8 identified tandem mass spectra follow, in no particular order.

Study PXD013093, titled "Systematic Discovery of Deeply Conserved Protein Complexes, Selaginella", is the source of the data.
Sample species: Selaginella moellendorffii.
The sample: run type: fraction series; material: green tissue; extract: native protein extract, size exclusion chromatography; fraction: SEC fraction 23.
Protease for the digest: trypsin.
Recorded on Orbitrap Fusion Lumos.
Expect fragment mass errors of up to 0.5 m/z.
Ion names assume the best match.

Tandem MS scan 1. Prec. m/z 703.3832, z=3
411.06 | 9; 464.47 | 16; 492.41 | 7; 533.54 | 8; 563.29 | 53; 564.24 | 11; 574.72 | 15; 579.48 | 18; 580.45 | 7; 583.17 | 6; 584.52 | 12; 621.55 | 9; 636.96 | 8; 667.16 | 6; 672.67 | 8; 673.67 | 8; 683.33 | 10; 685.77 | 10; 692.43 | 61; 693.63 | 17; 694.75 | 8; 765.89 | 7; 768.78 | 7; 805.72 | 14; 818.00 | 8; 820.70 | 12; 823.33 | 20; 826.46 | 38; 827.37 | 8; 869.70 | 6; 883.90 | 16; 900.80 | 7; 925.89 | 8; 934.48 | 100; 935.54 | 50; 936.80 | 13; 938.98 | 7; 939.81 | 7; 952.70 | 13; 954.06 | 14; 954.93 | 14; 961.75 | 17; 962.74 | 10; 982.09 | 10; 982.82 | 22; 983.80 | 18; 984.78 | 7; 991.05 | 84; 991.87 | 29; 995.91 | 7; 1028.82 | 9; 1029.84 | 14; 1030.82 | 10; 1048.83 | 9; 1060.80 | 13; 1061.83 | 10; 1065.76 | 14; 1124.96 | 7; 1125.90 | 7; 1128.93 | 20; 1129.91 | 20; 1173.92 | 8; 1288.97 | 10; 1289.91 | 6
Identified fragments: y4 at 464.47, y5 +D at 579.48, y6 +L at 692.43, y7 +K at 820.70, y7^2 at 411.06, y9 +ID at 1048.83, y10^2 +V at 574.72, y15^2 at 883.90, b8 at 961.75, b9 +V at 1060.80, b10 +I at 1173.92, b11 +D at 1288.97, b13^2 +KL at 765.89, b14^2 +D at 823.33, y5 iso1 at 580.45, b8 iso1 at 962.74, b9 iso1 at 1061.83, b11 iso1 at 1289.91
Proposed peptide: KLTDNLFEVIDKLDFAAR, 0.99
Mass error: -1.7 ppm
Backbone bonds with an ion: 8 of 17

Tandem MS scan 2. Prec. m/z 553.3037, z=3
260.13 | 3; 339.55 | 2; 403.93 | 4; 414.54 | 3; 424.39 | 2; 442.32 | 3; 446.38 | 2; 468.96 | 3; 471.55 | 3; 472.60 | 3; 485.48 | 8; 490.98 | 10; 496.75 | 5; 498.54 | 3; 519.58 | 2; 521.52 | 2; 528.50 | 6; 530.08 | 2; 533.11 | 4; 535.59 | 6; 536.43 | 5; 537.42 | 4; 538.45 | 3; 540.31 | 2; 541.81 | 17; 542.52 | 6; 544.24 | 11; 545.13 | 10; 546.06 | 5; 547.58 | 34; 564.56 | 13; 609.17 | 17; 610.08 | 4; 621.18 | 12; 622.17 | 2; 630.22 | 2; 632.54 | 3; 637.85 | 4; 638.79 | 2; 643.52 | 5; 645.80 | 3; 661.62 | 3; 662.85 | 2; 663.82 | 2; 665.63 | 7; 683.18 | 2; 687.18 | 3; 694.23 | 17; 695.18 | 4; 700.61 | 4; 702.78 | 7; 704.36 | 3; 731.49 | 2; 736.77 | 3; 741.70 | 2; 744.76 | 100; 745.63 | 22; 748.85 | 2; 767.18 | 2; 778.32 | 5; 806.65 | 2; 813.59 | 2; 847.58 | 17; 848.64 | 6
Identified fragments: y4 at 485.48, y6 +VF at 731.49, y11^2 at 609.17, y13^2 +GL at 694.23, y14^2 +T at 744.76, b5 at 442.32, parent-H2O^3 at 547.58
Proposed peptide: GITGLGLVSEVFNHSK, 0.85; or something unlisted, 0.15
Mass error: +3.5 ppm
Backbone bonds with an ion: 5 of 15

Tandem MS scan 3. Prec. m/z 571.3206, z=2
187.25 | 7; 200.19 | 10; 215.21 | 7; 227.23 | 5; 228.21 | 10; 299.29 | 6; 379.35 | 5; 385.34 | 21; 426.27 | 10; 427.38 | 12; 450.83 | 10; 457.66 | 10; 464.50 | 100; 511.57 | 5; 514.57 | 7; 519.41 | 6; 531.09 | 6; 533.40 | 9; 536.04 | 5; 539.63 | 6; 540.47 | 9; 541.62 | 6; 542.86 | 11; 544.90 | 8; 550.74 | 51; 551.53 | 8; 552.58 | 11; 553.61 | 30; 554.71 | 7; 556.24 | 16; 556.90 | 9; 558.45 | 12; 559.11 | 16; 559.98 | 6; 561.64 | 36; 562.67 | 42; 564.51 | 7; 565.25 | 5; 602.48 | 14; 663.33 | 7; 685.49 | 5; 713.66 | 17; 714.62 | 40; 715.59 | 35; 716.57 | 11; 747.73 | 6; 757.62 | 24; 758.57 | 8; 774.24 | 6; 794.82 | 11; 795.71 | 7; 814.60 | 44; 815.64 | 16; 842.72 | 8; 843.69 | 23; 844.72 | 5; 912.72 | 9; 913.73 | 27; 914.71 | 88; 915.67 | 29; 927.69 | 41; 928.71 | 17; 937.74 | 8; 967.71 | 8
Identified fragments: y5 at 602.48, y6 +I at 715.59, y7 +Q at 843.69, y8 +A at 914.71, y9^2 +I at 514.57, b2 +NI at 228.21, b3 +A at 299.29, b4 +Q at 427.38, b5 +I at 540.47, b9 at 967.71, a2 at 200.19, parent-H2O^2 at 562.67, y6 iso1 at 716.57, y7 iso1 at 844.72, y8 iso1 at 915.67
Proposed peptide: NIAQINEAIR, 0.99
Mass error: +1.3 ppm
Backbone bonds with an ion: 6 of 9

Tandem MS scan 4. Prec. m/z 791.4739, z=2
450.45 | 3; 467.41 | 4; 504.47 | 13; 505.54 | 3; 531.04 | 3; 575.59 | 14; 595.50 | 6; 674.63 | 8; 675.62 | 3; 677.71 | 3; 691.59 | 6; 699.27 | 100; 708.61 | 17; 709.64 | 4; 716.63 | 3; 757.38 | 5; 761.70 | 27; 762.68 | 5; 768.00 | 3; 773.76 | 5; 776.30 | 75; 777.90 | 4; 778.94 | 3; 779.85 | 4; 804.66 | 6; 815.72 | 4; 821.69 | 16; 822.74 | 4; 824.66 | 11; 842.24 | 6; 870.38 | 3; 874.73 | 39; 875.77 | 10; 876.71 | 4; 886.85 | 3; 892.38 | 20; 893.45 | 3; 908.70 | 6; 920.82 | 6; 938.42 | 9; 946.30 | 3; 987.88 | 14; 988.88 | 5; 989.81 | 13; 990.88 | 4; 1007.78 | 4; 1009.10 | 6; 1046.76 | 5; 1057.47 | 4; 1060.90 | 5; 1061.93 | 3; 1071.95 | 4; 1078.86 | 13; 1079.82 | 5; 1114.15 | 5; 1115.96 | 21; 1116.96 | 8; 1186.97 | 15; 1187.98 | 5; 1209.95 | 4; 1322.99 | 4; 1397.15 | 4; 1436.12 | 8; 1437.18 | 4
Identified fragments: y4 at 504.47, y5 +A at 575.59, y6 +V at 674.63, y7 +S at 761.70, y8 +L at 874.73, y9 +I at 987.88, y10 +Q at 1115.96, y11 +A at 1186.97, y13 +PL at 1397.15, y13^2 at 699.27, b5 at 467.41, b6 +Q at 595.50, b7 +I at 708.61, b8 +L at 821.69, b9 +S at 908.70, b10 +V at 1007.78, b11 +A at 1078.86, b12 +M at 1209.95, b13 +L at 1322.99, b14 +L at 1436.12, b5-NH3 at 450.45, b7-NH3 at 691.59, b8-NH3 at 804.66, b10-H2O at 989.81, b11-H2O at 1060.90, y4 iso1 at 505.54, y6 iso1 at 675.62, b7 iso1 at 709.64, y7 iso1 at 762.68, b8 iso1 at 822.74, y8 iso1 at 875.77, y9 iso1 at 988.88, b11 iso1 at 1079.82, y10 iso1 at 1116.96, y11 iso1 at 1187.98, b14 iso1 at 1437.18
Proposed peptide: ANPLAQILSVAMLLK, 0.99
Mass error: +0.5 ppm
Backbone bonds with an ion: 12 of 14

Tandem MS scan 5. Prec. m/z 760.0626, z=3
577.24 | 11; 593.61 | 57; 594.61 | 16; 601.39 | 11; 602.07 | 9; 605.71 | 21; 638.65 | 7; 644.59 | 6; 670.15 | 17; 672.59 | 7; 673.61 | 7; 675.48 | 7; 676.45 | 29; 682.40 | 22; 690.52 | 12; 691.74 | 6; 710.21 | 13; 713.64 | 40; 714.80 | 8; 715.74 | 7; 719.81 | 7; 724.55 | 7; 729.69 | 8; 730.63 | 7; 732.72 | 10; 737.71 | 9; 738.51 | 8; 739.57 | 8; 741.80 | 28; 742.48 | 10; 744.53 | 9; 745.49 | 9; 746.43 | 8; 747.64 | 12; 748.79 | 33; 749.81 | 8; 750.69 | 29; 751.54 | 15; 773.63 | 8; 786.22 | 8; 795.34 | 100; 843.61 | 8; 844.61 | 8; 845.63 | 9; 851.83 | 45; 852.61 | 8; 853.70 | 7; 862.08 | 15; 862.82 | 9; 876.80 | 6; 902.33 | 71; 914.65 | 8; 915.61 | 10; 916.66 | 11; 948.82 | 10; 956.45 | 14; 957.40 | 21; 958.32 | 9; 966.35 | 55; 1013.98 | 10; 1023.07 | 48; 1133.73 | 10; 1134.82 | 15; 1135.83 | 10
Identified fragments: y12^2 at 605.71, y13^2 +E at 670.15, y14^2 +S at 713.64, y15^2 +Y at 795.34, y16^2 +L at 851.83, y17^2 +T at 902.33, y18^2 +Q at 966.35, b6 at 690.52, b14-H2O^2 at 724.55, b5 or y11^2 at 577.24
Proposed peptide: AYLQTLYSEGPGNAKPDNVLK, 0.90
Mass error: +0.8 ppm
Backbone bonds with an ion: 7 of 20

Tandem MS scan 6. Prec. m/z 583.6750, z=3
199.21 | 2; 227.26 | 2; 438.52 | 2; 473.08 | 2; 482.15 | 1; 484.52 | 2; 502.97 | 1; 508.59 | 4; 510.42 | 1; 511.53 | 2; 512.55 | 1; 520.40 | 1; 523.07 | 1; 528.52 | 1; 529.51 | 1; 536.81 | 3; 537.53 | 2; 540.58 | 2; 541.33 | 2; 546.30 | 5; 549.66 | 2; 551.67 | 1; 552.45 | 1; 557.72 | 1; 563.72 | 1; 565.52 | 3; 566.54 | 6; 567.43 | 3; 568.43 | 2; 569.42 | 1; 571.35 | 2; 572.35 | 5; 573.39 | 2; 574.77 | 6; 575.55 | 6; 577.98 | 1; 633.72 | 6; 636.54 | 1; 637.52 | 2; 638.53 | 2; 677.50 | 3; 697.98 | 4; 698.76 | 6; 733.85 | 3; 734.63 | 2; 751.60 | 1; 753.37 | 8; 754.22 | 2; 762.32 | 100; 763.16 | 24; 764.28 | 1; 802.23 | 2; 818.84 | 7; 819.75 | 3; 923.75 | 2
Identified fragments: y7 at 677.50, y12^2 at 633.72, y13^2 +E at 697.98, y15^2 +GA at 762.32, b10^2 at 536.81, y6-H2O at 572.35, a2 at 199.21, y15-NH3^2 or y15-H2O^2 at 753.37
Proposed peptide: LLGAEVRPVHSGTATLK, 0.90
Mass error: +5.0 ppm
Backbone bonds with an ion: 4 of 16

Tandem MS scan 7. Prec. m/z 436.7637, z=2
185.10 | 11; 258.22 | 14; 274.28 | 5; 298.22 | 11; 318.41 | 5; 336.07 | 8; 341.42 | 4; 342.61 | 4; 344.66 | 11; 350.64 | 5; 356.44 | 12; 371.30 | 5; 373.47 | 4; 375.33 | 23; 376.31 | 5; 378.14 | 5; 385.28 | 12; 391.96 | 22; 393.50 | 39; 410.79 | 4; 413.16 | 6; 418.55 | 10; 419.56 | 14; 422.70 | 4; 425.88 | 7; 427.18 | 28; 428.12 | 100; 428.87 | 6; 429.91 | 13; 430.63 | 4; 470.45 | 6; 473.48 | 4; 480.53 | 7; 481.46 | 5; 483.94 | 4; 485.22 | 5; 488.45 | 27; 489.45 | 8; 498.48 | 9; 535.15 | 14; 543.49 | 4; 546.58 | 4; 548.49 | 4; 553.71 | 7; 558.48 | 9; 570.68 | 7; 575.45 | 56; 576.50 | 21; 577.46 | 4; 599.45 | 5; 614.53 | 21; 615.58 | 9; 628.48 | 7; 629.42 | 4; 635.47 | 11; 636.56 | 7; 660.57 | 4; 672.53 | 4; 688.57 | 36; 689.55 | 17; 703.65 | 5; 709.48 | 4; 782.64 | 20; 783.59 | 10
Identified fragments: y2 +VR at 274.28, y3 +T at 375.33, y4 +L at 488.45, y5 +S at 575.45, y6 +L at 688.57, y7^2 +P at 393.50, b2 +SP at 185.10, b3 +L at 298.22, b4 +S at 385.28, b5 +L at 498.48, b6 +T at 599.45, parent-H2O^2 at 428.12, y3 iso1 at 376.31, y4 iso1 at 489.45, y5 iso1 at 576.50, y6 iso1 at 689.55
Proposed peptide: SPLSLTVR, 0.99
Mass error: +0.1 ppm
Backbone bonds with an ion: 6 of 7

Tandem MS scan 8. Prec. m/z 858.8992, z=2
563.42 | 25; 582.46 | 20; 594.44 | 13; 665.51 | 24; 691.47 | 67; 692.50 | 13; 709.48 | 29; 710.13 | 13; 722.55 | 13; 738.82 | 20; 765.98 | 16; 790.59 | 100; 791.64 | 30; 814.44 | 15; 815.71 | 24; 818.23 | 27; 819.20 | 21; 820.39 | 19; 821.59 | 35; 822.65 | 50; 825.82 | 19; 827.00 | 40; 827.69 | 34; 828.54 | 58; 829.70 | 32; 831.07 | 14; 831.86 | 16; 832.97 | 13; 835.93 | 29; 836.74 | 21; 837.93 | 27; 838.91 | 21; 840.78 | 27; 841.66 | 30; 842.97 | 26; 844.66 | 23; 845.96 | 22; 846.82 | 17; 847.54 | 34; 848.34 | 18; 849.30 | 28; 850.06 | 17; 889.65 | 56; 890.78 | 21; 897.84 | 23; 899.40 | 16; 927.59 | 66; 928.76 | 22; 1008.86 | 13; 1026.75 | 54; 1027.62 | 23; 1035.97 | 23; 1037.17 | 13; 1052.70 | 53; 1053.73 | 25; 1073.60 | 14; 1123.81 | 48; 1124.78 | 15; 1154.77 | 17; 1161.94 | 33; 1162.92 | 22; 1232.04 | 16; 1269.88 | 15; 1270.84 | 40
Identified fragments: y5 at 563.42, y6 +Q at 691.47, y7 +V at 790.59, y8 +V at 889.65, y9 +Y at 1052.70, y10 +A at 1123.81, y11 +M[Oxidation] at 1270.84, y12^2 +F at 709.48, b5 at 594.44, b6 +A at 665.51, b7 +Y at 828.54, b8 +V at 927.59, b9 +V at 1026.75, b10 +Q at 1154.77, b11 +D at 1269.88, y6 iso1 at 692.50, y7 iso1 at 791.64, b7 iso1 at 829.70, y8 iso1 at 890.78, b8 iso1 at 928.76, b9 iso1 at 1027.62, y9 iso1 at 1053.73, y10 iso1 at 1124.78
Proposed peptide: DALFM[Oxidation]AYVVQDGESR, 0.99
Mass error: +0.8 ppm
Backbone bonds with an ion: 9 of 14